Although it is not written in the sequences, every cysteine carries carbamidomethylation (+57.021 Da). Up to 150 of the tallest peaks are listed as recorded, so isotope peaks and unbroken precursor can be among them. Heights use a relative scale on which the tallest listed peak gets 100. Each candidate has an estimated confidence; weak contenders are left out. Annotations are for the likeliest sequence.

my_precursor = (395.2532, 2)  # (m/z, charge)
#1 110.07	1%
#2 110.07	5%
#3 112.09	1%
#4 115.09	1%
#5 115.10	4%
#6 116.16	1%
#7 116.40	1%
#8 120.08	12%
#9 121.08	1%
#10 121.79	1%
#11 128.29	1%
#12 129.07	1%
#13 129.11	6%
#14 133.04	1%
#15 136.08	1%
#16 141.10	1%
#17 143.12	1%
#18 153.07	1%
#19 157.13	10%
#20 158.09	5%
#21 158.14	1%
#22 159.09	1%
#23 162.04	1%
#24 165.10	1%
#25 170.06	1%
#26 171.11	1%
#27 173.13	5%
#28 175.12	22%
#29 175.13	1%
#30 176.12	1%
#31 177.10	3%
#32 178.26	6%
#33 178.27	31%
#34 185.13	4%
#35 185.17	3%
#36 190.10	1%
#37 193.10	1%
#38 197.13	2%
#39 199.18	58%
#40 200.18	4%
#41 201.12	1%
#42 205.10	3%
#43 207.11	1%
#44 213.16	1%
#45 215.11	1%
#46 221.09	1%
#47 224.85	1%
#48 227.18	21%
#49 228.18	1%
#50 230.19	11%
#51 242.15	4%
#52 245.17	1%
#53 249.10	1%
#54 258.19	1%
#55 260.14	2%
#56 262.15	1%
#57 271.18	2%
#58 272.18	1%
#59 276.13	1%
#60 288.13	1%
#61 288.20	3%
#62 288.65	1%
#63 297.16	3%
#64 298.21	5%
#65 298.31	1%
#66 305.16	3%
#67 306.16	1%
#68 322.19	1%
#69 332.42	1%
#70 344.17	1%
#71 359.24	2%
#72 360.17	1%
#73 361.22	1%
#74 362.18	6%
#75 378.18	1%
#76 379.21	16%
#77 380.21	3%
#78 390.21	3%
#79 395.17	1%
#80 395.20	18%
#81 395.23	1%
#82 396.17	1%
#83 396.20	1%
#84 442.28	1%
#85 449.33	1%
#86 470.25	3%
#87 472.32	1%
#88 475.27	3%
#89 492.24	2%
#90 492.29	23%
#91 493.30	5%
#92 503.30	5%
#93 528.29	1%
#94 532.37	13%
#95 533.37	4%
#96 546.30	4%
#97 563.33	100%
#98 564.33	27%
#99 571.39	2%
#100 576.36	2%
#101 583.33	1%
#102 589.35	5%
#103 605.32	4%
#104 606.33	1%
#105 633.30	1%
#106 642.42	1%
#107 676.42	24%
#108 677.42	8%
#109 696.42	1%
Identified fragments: 563.33 y5, 199.18 a2, 564.33 y5 isotope, 676.42 y6, 492.29 y4, 175.12 y1, 227.18 b2, 379.21 y3, 120.08 imm F, 157.13 internal LA-CO, 677.42 y6 isotope, 362.18 y3-NH3, 158.09 y1-NH3, 493.30 y4 isotope, 298.21 b3, 546.30 y5-NH3, 200.18 a2 isotope, 185.13 internal LA, 242.15 internal ALG, 475.27 y4-NH3, 177.10 internal GF-CO, 305.16 y2-NH3, 205.10 internal GF, 380.21 y3 isotope, 322.19 y2, 176.12 y1 isotope, 306.16 y2-NH3 isotope, 228.18 b2 isotope, 112.09 imm R-NH3, 171.11 internal LG, 143.12 internal LG-CO, 121.08 imm F isotope, 158.14 internal LA-CO isotope
Assignment: LLALGFR
Estimated confidence: very likely
Other candidates: LIALGFR [long shot]
These differ only by I and L, which have the same mass.
Calculated monoisotopic mass: 788.4909 Da; Error: +1.2 ppm; Share of listed intensity explained: 67%; Bond coverage: 6 of 6

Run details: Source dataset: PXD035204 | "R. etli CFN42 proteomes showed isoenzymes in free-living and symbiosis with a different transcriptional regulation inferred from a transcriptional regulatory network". Derived from Rhizobium etli CFN 42. Sample details: strain: CFN42; material: free-living cells; setting: free-living culture; time: 6 h growth; medium: minimal medium with ammonium chloride and succinate. Protein digestion was performed with trypsin. Instrument used: LTQ. Fragmentation used: HCD.